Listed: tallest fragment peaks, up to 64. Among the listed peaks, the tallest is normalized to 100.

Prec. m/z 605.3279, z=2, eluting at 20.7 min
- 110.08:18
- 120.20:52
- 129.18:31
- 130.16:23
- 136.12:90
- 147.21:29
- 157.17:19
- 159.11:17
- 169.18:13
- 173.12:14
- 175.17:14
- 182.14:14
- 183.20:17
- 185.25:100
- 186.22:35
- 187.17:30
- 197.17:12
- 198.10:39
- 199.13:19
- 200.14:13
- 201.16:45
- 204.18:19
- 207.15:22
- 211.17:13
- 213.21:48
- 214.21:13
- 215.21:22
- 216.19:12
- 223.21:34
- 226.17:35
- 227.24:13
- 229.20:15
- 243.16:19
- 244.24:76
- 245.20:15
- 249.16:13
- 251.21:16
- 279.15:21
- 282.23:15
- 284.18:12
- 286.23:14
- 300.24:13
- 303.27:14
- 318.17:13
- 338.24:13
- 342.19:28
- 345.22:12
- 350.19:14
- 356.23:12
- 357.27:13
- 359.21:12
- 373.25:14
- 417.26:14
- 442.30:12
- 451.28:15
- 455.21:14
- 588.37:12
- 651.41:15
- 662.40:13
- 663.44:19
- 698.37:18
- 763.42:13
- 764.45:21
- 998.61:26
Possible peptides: {"VLSFTGSTNVGK": "high, 99%"}
Modifications: none | Elemental formula: C53H88N14O18 | Monoisotopic mass: 1208.6401 Da | Precursor mass error: +0.9 ppm | Share of listed intensity explained: 26% | Bonds covered: 8 of 11 | Source protein: Succinate-semialdehyde dehydrogenase, mitochondrial (412305, A0A7M7R8U8) | Location: 244-255 | Protein's organism: Apis mellifera | Neutral mass: 1208.641 Da
Peaks accounted for:
- 110.08:18 [?]
- 120.20:52 [imm F]
- 129.18:31 [y1-H2O]
- 130.16:23 [?]
- 136.12:90 [?]
- 147.21:29 [y1]
- 157.17:19 [?]
- 159.11:17 [?]
- 169.18:13 [?]
- 173.12:14 [?]
- 175.17:14 [?]
- 182.14:14 [?]
- 183.20:17 [?]
- 185.25:100 [a2]
- 186.22:35 [?]
- 187.17:30 [?]
- 197.17:12 [?]
- 198.10:39 [?]
- 199.13:19 [?]
- 200.14:13 [?]
- 201.16:45 [?]
- 204.18:19 [y2]
- 207.15:22 [?]
- 211.17:13 [?]
- 213.21:48 [b2]
- 214.21:13 [?]
- 215.21:22 [?]
- 216.19:12 [?]
- 223.21:34 [?]
- 226.17:35 [?]
- 227.24:13 [?]
- 229.20:15 [?]
- 243.16:19 [?]
- 244.24:76 [?]
- 245.20:15 [?]
- 249.16:13 [?]
- 251.21:16 [?]
- 279.15:21 [?]
- 282.23:15 [b3-H2O]
- 284.18:12 [?]
- 286.23:14 [y3-NH3]
- 300.24:13 [b3]
- 303.27:14 [y3]
- 318.17:13 [?]
- 338.24:13 [?]
- 342.19:28 [?]
- 345.22:12 [?]
- 350.19:14 [?]
- 356.23:12 [?]
- 357.27:13 [?]
- 359.21:12 [?]
- 373.25:14 [?]
- 417.26:14 [y4]
- 442.30:12 [?]
- 451.28:15 [?]
- 455.21:14 [?]
- 588.37:12 [?]
- 651.41:15 [?]
- 662.40:13 [y7]
- 663.44:19 [?]
- 698.37:18 [?]
- 763.42:13 [y8]
- 764.45:21 [?]
- 998.61:26 [?]

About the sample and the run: Taxon: Apis mellifera. Recorded for this sample: material: hemocytes; extract: cell-surface tryptic shaving peptides. Proteins were cut into peptides with trypsin. Mass spectrometer Orbitrap Exploris 240, fragmentation HCD. Expect fragment mass errors of up to 0.5 m/z.